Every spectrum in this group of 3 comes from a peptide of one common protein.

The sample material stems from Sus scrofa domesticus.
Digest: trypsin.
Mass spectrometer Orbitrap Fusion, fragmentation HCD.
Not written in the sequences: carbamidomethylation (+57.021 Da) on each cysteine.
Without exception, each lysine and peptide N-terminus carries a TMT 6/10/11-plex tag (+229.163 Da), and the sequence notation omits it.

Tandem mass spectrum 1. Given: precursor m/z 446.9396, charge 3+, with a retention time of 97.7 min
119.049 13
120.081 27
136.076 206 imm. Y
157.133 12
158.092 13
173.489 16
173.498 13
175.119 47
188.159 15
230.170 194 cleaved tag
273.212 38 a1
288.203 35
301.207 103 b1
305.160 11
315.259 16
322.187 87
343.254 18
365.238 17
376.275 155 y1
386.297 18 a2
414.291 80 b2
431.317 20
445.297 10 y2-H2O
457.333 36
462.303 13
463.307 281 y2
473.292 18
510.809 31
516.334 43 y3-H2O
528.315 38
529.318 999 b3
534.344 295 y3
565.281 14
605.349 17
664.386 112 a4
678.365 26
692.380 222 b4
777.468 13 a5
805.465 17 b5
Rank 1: ALDYIASK (99%)

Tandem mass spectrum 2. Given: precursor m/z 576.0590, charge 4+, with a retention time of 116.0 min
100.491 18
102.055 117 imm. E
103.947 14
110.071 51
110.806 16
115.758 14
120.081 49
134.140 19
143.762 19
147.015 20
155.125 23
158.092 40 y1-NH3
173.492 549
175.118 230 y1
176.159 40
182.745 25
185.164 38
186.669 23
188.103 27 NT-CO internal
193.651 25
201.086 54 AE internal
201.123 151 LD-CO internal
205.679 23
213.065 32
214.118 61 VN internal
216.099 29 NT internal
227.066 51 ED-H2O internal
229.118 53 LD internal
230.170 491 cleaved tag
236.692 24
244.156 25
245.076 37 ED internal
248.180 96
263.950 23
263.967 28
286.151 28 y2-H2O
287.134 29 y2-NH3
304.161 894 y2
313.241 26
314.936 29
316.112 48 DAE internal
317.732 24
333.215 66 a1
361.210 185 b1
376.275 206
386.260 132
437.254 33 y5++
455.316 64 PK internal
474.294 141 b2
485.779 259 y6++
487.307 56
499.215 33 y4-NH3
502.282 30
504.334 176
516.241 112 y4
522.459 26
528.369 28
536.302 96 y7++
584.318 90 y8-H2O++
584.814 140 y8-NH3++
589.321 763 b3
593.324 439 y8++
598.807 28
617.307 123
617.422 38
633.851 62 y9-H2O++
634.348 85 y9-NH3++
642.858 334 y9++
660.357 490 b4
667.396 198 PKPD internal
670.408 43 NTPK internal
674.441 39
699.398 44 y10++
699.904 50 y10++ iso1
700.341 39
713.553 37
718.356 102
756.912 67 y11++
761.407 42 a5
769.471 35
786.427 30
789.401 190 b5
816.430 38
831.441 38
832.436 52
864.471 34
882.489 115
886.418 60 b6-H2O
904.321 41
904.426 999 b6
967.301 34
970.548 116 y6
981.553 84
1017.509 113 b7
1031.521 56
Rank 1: MLDAEDIVNTPKPDER (99%)

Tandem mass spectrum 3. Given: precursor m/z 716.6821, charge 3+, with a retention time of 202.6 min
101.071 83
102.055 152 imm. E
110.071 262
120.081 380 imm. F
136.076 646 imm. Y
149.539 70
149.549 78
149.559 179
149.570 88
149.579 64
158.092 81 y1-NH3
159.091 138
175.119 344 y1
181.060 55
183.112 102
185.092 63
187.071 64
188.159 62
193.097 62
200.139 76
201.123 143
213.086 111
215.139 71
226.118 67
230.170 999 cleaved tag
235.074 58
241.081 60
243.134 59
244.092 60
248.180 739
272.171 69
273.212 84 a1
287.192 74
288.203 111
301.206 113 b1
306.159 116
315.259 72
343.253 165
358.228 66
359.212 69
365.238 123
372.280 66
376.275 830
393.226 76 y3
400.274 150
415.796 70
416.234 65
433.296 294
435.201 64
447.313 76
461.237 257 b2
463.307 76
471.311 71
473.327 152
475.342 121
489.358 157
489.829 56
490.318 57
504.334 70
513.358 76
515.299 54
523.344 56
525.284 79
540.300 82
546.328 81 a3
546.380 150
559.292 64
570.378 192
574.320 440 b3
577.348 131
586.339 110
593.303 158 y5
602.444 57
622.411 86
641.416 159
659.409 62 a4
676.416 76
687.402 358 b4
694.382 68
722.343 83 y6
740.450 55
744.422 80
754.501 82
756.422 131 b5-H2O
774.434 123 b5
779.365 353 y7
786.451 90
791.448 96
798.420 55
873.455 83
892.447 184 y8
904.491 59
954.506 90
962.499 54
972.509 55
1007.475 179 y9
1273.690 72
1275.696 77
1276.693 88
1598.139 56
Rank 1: ACLISM(+15.99)GYDLGEAEFAR (99%)

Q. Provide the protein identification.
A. Actinin alpha 2 (ACTN2, A0A8D1QD64).

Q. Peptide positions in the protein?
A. ALDYIASK (103-110), MLDAEDIVNTPKPDER (228-243), ACLISMGYDLGEAEFAR (780-796).

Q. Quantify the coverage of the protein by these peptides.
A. A total of 41 of 933 residues (4%).